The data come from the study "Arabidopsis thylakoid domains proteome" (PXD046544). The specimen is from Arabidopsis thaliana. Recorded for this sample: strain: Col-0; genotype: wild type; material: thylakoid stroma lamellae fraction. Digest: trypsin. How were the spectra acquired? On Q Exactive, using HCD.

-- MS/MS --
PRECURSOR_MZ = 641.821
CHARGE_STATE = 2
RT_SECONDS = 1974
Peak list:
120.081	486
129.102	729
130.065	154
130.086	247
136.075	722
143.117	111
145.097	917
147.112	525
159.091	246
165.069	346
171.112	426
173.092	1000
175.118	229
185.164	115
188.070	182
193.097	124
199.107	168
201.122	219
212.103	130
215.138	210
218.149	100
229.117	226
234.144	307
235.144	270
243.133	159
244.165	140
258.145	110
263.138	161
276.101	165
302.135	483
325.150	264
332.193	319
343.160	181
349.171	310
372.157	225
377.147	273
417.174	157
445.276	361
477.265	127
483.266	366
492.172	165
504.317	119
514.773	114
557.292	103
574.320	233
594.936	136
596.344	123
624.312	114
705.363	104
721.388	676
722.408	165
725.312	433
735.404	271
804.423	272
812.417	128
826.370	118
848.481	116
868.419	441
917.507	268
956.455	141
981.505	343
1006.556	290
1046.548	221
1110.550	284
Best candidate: TAELM(+15.99)FELGQK (99%)
Mods: oxidation on M5
Chemical formula: C56H91N13O19S
Theoretical neutral mass: 1281.6275 Da
Backbone bonds with an ion: 8 of 10
Precursor neutral mass: 1281.627 Da
Peak annotations:
- y1, 147.11
- y3, 332.19
- y4, 445.28
- y5, 574.32
- y6, 721.39
- y7, 868.42
- y8, 981.51
- y9, 1110.55
- b2, 173.09
- b3, 302.14
- y1-H2O, 129.10
- y1-NH3, 130.09
- y2-NH3, 258.15
- y5-NH3, 557.29
- y7-CH4SO, 804.42
- y8-CH4SO, 917.51
- y9-CH4SO, 1046.55
- a2, 145.10
- Imm-F, 120.08